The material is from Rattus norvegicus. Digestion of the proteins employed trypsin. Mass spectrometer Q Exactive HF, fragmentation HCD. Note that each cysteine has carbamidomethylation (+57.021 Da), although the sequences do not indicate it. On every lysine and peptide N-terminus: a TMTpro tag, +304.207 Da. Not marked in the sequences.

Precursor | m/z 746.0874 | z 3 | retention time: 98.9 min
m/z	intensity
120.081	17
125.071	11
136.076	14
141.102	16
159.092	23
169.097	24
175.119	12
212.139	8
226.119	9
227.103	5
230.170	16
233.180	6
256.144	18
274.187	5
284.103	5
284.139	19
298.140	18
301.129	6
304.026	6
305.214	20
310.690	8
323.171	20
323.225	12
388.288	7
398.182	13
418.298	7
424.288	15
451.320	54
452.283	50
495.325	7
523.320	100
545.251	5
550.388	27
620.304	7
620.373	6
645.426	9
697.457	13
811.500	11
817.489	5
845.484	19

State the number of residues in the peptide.
It has 14 residues.

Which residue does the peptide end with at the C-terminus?
That is lysine (K).

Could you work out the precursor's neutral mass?
2235.240 Da, from (m/z − 1.00728) × 3.

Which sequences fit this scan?
FAPPQPAEPWNFVK (99%)

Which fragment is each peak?
120.081 → imm F
141.102 → int AP-CO
159.092 → imm W
169.097 → int AP
226.119 → int PQ
227.103 → int EP
256.144 → int PW-CO
284.139 → int PW
298.140 → int PAE
301.129 → int WN
305.214 → whole tag
323.171 → int PPQ
398.182 → int PWN
424.288 → a1
451.320 → y1
452.283 → b1
495.325 → a2
523.320 → b2
545.251 → int PWNF
550.388 → y2
620.304 → int PPQPAE
620.373 → b3
697.457 → y3
811.500 → y4
817.489 → a5
845.484 → b5

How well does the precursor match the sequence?
Calculated m/z 746.0852 implies an error of +3.0 ppm.

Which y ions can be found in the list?
y1, y2, y3 and y4.

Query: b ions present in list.
b1, b2, b3 and b5.